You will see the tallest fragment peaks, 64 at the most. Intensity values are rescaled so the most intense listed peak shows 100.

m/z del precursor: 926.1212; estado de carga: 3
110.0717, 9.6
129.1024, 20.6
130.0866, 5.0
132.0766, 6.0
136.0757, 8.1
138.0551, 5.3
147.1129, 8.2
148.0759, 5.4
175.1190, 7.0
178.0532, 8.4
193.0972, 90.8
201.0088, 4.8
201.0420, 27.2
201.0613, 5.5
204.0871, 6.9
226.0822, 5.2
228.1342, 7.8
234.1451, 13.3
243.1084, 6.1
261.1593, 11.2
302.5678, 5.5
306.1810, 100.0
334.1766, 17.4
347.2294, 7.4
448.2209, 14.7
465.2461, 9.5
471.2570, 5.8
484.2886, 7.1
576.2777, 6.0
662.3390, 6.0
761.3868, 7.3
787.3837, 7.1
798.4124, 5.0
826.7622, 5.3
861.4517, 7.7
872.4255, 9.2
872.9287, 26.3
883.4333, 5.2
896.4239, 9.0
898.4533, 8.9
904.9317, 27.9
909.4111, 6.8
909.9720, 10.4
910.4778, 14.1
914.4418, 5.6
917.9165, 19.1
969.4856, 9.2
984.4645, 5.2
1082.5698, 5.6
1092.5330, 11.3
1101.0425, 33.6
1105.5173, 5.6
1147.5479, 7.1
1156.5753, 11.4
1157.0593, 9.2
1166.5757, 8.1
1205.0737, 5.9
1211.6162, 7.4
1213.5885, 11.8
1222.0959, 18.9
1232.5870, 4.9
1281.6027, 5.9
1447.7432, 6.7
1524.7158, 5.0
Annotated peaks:
- 147.11: y1+
- 234.15: y2+
- 347.23: y3+
- 484.29: y4+
- 761.39: y6+
- 898.45: y7+
- 969.49: y8+
- 1082.57: y9+
- 1211.62: y10+
- 1447.74: y12+
- 1101.04: y18++
- 1222.10: y20++
- 334.18: b2+
- 448.22: b3+
- 576.28: b4+
- 129.10: y1-H2O+
- 130.09: y1-NH3+
- 1092.53: y18-NH3++
- 1213.59: y20-NH3++
- 193.10: a1+
- 306.18: a2+
- 228.13: internal IN
- 243.11: internal NQ
- 110.07: H immonium
- 136.08: Y immonium
Possible peptides: {"[Carbamidomethyl]-YINQPSYYKDHVEIAHNYHLSK": "70%"}
Observed mass: 2775.342 Da

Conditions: The sample was prepared from Tenebrio molitor. Conditions of this sample: material: ovary; time: 1 days post-eclosion. Proteins were cut into peptides with trypsin. The spectra come from Q Exactive HF, and fragmentation was by HCD.